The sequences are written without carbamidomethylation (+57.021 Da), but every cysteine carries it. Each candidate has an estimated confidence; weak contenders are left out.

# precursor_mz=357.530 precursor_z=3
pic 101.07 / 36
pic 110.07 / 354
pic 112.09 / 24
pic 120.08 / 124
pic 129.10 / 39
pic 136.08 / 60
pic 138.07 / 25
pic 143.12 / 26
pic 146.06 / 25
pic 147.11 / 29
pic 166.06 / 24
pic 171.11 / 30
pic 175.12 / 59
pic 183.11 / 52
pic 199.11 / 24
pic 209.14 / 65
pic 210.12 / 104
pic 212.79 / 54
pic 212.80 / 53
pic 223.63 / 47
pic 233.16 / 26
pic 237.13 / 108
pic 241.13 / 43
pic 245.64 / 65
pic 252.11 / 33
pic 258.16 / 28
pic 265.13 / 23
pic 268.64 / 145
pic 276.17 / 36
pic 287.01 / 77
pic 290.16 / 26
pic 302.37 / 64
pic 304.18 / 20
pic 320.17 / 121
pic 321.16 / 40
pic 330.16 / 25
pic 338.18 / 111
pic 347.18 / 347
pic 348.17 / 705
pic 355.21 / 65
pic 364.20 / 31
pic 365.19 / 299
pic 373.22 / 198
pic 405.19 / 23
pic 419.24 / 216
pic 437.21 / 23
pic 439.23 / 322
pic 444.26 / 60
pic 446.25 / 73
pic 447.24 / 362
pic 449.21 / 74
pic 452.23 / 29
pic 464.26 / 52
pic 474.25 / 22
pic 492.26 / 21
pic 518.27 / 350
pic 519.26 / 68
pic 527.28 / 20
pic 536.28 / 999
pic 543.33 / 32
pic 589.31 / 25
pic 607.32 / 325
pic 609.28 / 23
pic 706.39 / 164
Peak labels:
338.18  y2+ +RY
439.23  y3+ +T
536.28  y4+ +P
268.64  y4++
607.32  y5+ +A
706.39  y6+ +V
365.19  b3+ +QVH
464.26  b4+ +V
320.17  y2-H2O+
321.16  y2-NH3+
519.26  y4-NH3+
589.31  y5-H2O+
210.12  b2-H2O+
347.18  b3-H2O+
348.17  b3-NH3+
446.25  b4-H2O+
447.24  b4-NH3+
223.63  b4-H2O++
518.27  b5-NH3+
101.07  a1+
143.12  int(VA-CO)
171.11  int(VA)
199.11  int(PT)
209.14  int(VH-CO)
237.13  int(VH)
258.16  int(TR)
355.21  int(PTR)
110.07  H immonium
112.09  R-NH3 immonium
136.08  Y immonium
What it could be:
1. QVHVAPTRY | 99%
Mods: none
Monoisotopic mass: 1069.5669 Da
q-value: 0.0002
Neutral mass: 1069.568 Da

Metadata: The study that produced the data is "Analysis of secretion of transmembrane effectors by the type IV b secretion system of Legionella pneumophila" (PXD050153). Species: Legionella pneumophila. The peptides result from digestion with trypsin. Precursors were fragmented using HCD; instrument: Q Exactive.